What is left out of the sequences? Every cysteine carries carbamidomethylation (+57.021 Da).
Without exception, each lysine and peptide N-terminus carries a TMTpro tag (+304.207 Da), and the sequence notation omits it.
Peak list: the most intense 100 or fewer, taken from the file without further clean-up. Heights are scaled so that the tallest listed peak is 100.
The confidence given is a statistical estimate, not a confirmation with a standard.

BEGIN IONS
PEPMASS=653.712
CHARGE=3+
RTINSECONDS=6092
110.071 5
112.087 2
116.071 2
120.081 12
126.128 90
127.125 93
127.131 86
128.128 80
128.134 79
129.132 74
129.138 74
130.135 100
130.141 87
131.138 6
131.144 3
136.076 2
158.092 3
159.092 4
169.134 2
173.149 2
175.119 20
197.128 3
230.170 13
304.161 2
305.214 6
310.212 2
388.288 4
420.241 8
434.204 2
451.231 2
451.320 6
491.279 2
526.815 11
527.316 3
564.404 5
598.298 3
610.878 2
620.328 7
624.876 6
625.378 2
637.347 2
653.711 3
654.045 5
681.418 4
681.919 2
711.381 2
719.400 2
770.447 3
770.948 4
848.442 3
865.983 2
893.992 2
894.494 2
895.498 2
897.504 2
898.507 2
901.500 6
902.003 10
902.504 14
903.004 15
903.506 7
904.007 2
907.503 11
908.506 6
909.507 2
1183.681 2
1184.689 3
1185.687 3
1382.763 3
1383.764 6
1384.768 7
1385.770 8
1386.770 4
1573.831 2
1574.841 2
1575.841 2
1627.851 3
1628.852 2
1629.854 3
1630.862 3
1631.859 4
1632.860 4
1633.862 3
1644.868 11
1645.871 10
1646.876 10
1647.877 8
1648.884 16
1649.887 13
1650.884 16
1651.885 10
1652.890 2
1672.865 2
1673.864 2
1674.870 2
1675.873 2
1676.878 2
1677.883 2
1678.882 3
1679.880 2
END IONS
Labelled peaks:
- y1, 175.12
- y2, 304.16
- y3, 451.23
- y4, 598.30
- y5, 711.38
- y7, 907.50
- y10^2, 770.45
- b1, 420.24
- b2, 491.28
- b4^2, 526.82
- b6^2, 624.88
- b7^2, 681.42
- y1-17, 158.09
- y3-17, 434.20
- precursor^3, 653.71
- int PVL, 310.21
- R-17 immonium, 112.09
- F immonium, 120.08
- cleaved tag, 305.21
- reporter, 126.13
- reporter, 127.13
- reporter, 127.13
- reporter, 128.13
- reporter, 128.13
- reporter, 129.13
- reporter, 129.14
- reporter, 130.14
- reporter, 130.14
- reporter, 131.14
- reporter, 131.14
- b4^2+i, 527.32
- b6^2+i, 625.38
- precursor^3+i, 654.05
- b7^2+i, 681.92
- y10^2+i, 770.95
- y7+i, 908.51
- y7+2i, 909.51
First choice: DAEKPVLFFER, 99%
Molecular formula: C79[13C]14H145N17[15N]4O24; Calculated monoisotopic mass: 1958.1122 Da; Explained intensity: 75%; Cleavages seen: 8 of 10; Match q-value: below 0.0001; Protein: Deoxycytidine kinase (DCK, P27707); Neutral mass: 1958.114 Da

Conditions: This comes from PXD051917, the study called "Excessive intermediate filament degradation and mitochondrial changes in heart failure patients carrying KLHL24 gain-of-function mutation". organism=Homo sapiens. Protein cleavage by trypsin. Fragment spectra were generated by HCD and measured on Orbitrap Exploris 480.